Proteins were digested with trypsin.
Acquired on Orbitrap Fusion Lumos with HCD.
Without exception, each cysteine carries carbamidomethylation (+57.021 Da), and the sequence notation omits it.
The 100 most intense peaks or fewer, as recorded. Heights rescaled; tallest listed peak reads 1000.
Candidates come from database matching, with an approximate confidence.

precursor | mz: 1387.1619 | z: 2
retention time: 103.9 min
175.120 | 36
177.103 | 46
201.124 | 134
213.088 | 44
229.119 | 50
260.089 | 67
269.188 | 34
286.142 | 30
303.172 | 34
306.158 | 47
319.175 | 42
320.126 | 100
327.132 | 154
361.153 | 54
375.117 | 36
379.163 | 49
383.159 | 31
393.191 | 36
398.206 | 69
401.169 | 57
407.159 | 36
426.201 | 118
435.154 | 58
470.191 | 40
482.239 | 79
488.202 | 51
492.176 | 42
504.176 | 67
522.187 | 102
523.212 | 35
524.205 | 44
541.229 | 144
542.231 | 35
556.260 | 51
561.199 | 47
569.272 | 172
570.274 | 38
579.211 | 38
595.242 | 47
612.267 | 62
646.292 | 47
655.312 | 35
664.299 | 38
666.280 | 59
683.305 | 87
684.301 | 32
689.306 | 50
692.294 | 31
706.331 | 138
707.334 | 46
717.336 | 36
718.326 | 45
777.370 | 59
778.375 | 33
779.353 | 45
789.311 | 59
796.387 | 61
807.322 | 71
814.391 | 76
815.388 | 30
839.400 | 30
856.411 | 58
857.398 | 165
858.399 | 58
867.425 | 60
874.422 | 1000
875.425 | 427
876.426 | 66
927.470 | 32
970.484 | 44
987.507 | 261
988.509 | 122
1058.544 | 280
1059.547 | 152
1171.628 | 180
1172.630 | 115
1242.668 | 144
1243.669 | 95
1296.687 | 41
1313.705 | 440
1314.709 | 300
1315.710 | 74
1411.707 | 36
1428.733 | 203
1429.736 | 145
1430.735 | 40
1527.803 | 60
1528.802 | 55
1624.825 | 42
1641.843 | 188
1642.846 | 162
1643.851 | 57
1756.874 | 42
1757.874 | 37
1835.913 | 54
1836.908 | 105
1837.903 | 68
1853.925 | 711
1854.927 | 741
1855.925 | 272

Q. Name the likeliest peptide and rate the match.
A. N[Deamidated]ISDGFDGIPDNVDAALALPAHSYSGR (very high, 98%)

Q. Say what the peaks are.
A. [(175.120, "y1"), (201.124, "a2"), (213.088, "int. PD"), (229.119, "b2"), (260.089, "int. SDG"), (286.142, "int. DGI"), (306.158, "int. PAH"), (319.175, "y3"), (320.126, "int. DGF"), (327.132, "int. PDN"), (393.191, "int. PAHS"), (407.159, "int. SDGF"), (426.201, "int. PDNV"), (435.154, "int. DGFD"), (470.191, "b5-H2O"), (482.239, "y4"), (488.202, "b5"), (541.229, "int. PDNVD"), (542.231, "int. PDNVD isotope"), (569.272, "y5"), (570.274, "y5 isotope"), (612.267, "int. PDNVDA"), (689.306, "y6-NH3"), (706.331, "y6"), (707.334, "y6 isotope"), (777.370, "y7"), (778.375, "y7 isotope"), (789.311, "b8-H2O"), (807.322, "b8"), (856.411, "y8-H2O"), (857.398, "y8-NH3"), (858.399, "y8-NH3 isotope"), (874.422, "y8"), (875.425, "y8 isotope"), (876.426, "y8 2nd isotope"), (927.470, "y18++"), (970.484, "y9-NH3"), (987.507, "y9"), (988.509, "y9 isotope"), (1058.544, "y10"), (1059.547, "y10 isotope"), (1171.628, "y11"), (1172.630, "y11 isotope"), (1242.668, "y12"), (1243.669, "y12 isotope"), (1296.687, "y13-NH3"), (1313.705, "y13"), (1314.709, "y13 isotope"), (1315.710, "y13 2nd isotope"), (1411.707, "y14-NH3"), (1428.733, "y14"), (1429.736, "y14 isotope"), (1430.735, "y14 2nd isotope"), (1527.803, "y15"), (1528.802, "y15 isotope"), (1624.825, "y16-NH3"), (1641.843, "y16"), (1642.846, "y16 isotope"), (1643.851, "y16 2nd isotope"), (1756.874, "y17"), (1757.874, "y17 isotope"), (1835.913, "y18-H2O"), (1836.908, "y18-NH3"), (1837.903, "y18-NH3 isotope"), (1853.925, "y18"), (1854.927, "y18 isotope"), (1855.925, "y18 2nd isotope")]

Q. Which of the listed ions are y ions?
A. y1, y3, y4, y5, y6, y7, y8, y9, y10, y11, y12, y13, y14, y15, y16, y17 and y18.